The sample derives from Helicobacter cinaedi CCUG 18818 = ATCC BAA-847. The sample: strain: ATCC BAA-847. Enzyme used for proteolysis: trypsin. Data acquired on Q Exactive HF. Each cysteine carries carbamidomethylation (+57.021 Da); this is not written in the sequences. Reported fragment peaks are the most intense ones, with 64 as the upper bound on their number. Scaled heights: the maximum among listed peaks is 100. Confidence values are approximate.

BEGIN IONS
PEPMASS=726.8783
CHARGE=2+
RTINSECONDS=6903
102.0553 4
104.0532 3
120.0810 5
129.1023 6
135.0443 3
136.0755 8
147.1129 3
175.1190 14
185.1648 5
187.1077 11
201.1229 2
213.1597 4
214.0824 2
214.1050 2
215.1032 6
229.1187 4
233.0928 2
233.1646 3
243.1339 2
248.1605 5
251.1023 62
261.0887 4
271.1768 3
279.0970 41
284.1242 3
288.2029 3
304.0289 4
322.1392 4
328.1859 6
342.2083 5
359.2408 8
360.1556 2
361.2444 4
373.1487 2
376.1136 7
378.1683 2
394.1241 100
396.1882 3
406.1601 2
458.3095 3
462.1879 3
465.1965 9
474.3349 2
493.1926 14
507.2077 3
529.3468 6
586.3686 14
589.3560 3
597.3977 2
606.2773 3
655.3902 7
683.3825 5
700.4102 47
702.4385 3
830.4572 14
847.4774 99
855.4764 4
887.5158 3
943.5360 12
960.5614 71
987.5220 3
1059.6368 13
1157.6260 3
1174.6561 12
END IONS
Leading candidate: DYDVLFNGAVALR - firm, 99%
PTMs: none; Elemental formula: C66H101N17O20; Monoisotopic mass: 1451.7409 Da; Precursor error: +0.8 ppm; Share of listed intensity explained: 85%; Bond coverage: 11 of 12; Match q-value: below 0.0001; Organism: Helicobacter cinaedi; Precursor neutral mass: 1451.742 Da; Order taken from the database: D1-Y2
Fragment matches: {"b3": 394.1241, "y8": 847.4774, "y9": 960.5614, "a2": 251.1023, "y7": 700.4102, "b2": 279.0970, "y1": 175.1190, "b4": 493.1926, "y8-NH3": 830.4572, "y6": 586.3686, "y10": 1059.6368, "y11": 1174.6561, "y9-NH3": 943.5360, "int. DV-CO": 187.1077, "a4": 465.1965, "y3": 359.2408, "imm Y": 136.0755, "b3-H2O": 376.1136, "int. DV": 215.1032, "int. DVL": 328.1859, "y5": 529.3468, "y7-NH3": 683.3825, "int. VL-CO": 185.1648, "imm F": 120.0810, "int. VL": 213.1597, "b2-H2O": 261.0887, "y2-NH3": 271.1768, "y4": 458.3095, "y2": 288.2029, "y11-NH3": 1157.6260, "b5": 606.2773, "int. YDV": 378.1683}
Apparently also in the isolation window: KLEIIEEMESSGQIDLLTK (3+, m/z 726.05): y1 147.1129, y2 248.1605, y3 361.2444, y5 589.3560, b5 597.3977, y6 702.4385, b7 855.4764, y8 887.5158